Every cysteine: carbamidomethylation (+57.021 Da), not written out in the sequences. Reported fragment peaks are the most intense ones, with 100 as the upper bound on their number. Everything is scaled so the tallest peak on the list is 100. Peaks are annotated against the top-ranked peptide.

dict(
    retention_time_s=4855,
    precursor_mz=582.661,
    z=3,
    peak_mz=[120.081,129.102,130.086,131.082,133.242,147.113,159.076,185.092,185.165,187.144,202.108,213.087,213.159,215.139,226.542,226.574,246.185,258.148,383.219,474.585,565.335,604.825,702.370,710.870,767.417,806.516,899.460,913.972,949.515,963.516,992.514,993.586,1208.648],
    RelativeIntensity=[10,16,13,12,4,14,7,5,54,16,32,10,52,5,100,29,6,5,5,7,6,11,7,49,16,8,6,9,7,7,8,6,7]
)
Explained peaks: {"a2": 185.165, "b2": 213.159, "y13²⁺": 710.870, "y1-H2O": 129.102, "y14²⁺": 767.417, "y1": 147.113, "y1-NH3": 130.086, "y11²⁺": 604.825, "int(PD)": 213.087, "F immonium": 120.081, "y7": 806.516, "y13-NH3²⁺": 702.370, "y11": 1208.648, "y2": 246.185, "y5": 565.335, "int(PD-CO)": 185.092}
Assignment: IVIPDSEDALKAFTVK, very likely
Modified residues: none
Bonds covered: 7 of 15
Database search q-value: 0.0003
Protein match: BMP family ABC transporter substrate-binding protein (CBS1_08005, A0ABX5QT34)
Species: Fervidobacterium changbaicum
Order not shown by the fragments: I1-V2, P4-D5, S6-A9, L10-K11, A12-T14

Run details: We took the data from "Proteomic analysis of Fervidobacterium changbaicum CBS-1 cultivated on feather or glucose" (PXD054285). The material is from Fervidobacterium changbaicum. Conditions of this sample: strain: CBS-1; genome: CP026721. Proteolysis was carried out with trypsin. Mass spectrometer used: Orbitrap Exploris 480.